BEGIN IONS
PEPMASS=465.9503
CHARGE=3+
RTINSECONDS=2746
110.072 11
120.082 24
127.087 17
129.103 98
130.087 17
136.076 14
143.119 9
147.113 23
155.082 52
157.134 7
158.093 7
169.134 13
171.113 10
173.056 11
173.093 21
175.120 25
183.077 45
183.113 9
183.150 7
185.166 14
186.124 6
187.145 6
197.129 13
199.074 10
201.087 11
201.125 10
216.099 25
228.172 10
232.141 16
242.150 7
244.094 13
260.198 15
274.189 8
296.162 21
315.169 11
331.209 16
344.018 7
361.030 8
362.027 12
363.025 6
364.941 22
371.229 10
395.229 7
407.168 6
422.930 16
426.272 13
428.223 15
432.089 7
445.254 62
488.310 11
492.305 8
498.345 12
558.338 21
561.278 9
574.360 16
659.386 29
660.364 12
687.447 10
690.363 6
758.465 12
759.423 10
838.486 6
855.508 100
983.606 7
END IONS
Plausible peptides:
1. [Acetyl]-SALVKPVTINVGR: 0.99
Monoisotopic mass: 1394.8245 Da; Mass error: +3.2 ppm; Explained intensity: 39%; Cleavages seen: 9 of 12; Source protein: Probable ATP-dependent RNA helicase DDX41 (DDX41, Q9UJV9); Protein positions: 388-400; Taxon: Homo sapiens
Interpreted peaks:
158.09  y1-NH3
173.09  a2
175.12  y1
183.08  b2-H2O
201.09  b2
232.14  y2
296.16  b3-H2O
331.21  y3
395.23  b4-H2O
426.27  int. KPVT
428.22  y4-NH3
445.25  y4
492.31  y9^2
558.34  y5
659.39  y6
838.49  y8-NH3
855.51  y8
983.61  y9

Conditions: The sample analysed here came from Homo sapiens. Peptides were produced with trypsin as the protease. Fragmented by HCD.